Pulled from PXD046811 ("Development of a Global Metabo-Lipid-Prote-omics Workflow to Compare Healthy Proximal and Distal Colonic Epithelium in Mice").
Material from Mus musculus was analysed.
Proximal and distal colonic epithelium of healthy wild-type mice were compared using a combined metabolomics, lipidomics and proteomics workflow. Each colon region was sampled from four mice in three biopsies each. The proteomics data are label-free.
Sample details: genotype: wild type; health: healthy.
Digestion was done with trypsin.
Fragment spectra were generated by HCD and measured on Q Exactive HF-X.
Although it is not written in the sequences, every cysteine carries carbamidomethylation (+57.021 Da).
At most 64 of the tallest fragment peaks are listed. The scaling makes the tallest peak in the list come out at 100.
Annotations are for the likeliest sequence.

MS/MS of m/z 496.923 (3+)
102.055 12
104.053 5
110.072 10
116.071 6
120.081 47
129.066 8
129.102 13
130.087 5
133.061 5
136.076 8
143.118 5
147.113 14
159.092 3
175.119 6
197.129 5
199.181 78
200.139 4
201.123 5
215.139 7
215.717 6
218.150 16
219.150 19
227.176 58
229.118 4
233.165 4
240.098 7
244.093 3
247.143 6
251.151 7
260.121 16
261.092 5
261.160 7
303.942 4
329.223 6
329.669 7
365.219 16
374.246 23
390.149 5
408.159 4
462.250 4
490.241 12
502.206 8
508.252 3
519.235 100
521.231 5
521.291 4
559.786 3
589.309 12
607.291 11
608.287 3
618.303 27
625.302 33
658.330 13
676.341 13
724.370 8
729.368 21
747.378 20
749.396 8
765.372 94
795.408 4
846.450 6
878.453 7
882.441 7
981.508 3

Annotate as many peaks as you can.
147.113 = y1, 218.150 = y2, 365.219 = y3, 625.302 = y5, 724.370 = y6, 795.408 = y7, 882.441 = y8, 981.508 = y9, 559.786 = y10^2+, 508.252 = b4, 129.102 = y1-18, 130.087 = y1-17, 200.139 = y2-18, 201.123 = y2-17, 607.291 = y5-18, 240.098 = b2-18, 490.241 = b4-18, 589.309 = b5-18, 676.341 = b6-18, 747.378 = b7-18, 846.450 = b8-18, 102.055 = a1, 390.149 = internal EMF-18, 408.159 = internal EMF, 104.053 = imm. M, 110.072 = imm. H, 120.081 = imm. F

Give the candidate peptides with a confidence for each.
EQLHVSAVEMFAK
Certainty: high, 99%
Another precursor seems to contribute: LLFVPCSR [z=2] - 175.119 = y1, 227.176 = b2, 374.246 = b3, 519.235 = y4, 618.303 = y5, 765.372 = y6, 878.453 = y7